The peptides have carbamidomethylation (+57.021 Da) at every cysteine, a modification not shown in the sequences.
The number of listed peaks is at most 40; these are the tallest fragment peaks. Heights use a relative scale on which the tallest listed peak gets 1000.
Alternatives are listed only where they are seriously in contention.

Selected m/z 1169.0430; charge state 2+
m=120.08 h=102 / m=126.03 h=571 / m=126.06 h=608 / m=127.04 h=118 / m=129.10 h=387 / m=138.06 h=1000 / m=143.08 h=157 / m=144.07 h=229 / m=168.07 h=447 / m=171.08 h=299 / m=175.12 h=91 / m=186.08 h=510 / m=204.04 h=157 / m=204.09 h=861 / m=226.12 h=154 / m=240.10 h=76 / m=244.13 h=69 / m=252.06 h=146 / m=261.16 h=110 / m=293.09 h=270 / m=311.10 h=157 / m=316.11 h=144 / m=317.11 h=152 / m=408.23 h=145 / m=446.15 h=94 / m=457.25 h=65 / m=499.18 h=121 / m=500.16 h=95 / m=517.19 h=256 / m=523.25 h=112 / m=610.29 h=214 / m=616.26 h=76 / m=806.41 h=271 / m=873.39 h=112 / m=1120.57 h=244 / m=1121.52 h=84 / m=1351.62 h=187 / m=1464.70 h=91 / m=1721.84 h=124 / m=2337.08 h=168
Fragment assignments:
261.16,y2
408.23,y3
523.25,y4
610.29,y5
806.41,y7
1121.52,y10
1351.62,y12
1464.70,y13
1721.84,y15
317.11,b3
446.15,b4
517.19,b5
616.26,b6
873.39,b8
129.10,y1-18
244.13,y2-17
499.18,b5-18
500.16,b5-17
2337.08,precursor
316.11,int DEA
120.08,immonium F
Top candidate: SNDEAVKELTENNSPVSDFNK
Posterior probability: 99%
Modifications: none | Chemical formula: C97H153N27O40 | Theoretical neutral mass: 2336.0768 Da | Error: -2.3 ppm | Explained intensity: 34% | Bond coverage: 12 of 20 | Protein match: GST C-terminal domain-containing protein (A0A913XD48) | Species: Exaiptasia diaphana | Precursor neutral mass: 2336.071 Da | Residues the ladder does not order: S1-D3, K7-E8, T10-E11, N12-S14, P15-V16, N20-K21

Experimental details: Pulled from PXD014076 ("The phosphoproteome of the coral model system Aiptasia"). Species: Exaiptasia diaphana. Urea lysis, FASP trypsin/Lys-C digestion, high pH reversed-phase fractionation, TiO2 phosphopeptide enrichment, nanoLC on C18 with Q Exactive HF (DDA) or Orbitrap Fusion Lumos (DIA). Sample details: material: whole anemones; extract: TiO2 phosphopeptide enrichment after high pH fractionation. Digestion enzyme: trypsin. Fragments with a clear isotope pattern were recalculated as singly charged ions.